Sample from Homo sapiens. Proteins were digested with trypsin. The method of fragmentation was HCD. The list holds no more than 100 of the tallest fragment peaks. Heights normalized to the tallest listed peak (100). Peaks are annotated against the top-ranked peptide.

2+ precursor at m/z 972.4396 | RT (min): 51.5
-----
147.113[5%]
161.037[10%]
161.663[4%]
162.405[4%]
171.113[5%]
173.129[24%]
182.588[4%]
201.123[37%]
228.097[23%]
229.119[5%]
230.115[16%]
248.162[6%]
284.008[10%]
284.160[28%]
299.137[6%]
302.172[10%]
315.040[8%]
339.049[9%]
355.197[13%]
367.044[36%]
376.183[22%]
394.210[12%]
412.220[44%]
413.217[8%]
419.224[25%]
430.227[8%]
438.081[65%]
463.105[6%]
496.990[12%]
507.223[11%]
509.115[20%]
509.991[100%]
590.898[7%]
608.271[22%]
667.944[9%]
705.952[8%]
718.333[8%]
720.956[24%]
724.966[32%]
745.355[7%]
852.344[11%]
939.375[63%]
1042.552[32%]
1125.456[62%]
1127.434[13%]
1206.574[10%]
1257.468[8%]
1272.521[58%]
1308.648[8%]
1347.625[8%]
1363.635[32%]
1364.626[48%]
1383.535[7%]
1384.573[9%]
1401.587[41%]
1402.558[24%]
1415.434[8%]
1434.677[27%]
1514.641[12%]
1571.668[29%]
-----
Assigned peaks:
- y1, 147.113
- y3, 376.183
- y4, 507.223
- y5, 608.271
- y7, 852.344
- y8, 939.375
- y9, 1125.456
- y10, 1272.521
- y12, 1514.641
- y13, 1571.668
- b2, 201.123
- b3, 302.172
- b5, 430.227
- y11-18, 1383.535
- b3-18, 284.160
- b4-18, 355.197
- b5-18, 412.220
- a2, 173.129
- internal GL, 171.113
- internal TAG, 230.115
Assignment: SLTAGLEFWSEDTMNDK
Match confidence: firm, 99%
Formula: C84H126N20O31S
Matched intensity: 40%
Protein's organism: Homo sapiens